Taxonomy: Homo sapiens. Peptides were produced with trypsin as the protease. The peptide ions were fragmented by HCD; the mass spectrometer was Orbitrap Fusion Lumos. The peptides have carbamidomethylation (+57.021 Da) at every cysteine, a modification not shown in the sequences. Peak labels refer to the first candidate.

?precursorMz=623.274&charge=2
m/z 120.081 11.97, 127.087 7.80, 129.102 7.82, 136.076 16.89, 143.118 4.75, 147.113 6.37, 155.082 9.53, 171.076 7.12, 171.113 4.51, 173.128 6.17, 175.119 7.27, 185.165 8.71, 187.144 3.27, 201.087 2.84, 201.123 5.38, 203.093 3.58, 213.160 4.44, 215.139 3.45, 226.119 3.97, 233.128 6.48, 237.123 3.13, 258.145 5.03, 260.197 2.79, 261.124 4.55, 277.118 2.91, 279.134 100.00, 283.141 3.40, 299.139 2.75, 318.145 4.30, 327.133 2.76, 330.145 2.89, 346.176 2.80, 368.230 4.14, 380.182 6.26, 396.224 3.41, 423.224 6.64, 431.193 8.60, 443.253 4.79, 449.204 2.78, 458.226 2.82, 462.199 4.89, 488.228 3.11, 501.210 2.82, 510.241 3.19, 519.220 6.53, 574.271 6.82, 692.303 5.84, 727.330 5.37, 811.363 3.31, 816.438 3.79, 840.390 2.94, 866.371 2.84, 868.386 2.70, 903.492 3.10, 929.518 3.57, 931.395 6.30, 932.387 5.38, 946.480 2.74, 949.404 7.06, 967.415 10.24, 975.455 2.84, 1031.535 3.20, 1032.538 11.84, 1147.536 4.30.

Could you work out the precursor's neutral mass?
1244.533 Da, from (m/z − 1.00728) × 2.

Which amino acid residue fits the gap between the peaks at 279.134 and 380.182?
The difference is 101.048, which corresponds to threonine (T), residue mass 101.048.

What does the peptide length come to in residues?
Number of residues: 11.

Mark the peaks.
279.134: y2, 380.182: y3, 727.330: y6, 155.082: b2, 318.145: b3, 519.220: b5, 866.371: b8, 967.415: b9, 261.124: y2-H2O, 449.204: y4-H2O, 501.210: b5-H2O, 949.404: b9-H2O, 127.087: a2, 462.199: internal-PYSN, 136.076: Y immonium

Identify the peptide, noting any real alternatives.
* GPYSNPYSTPY (99%)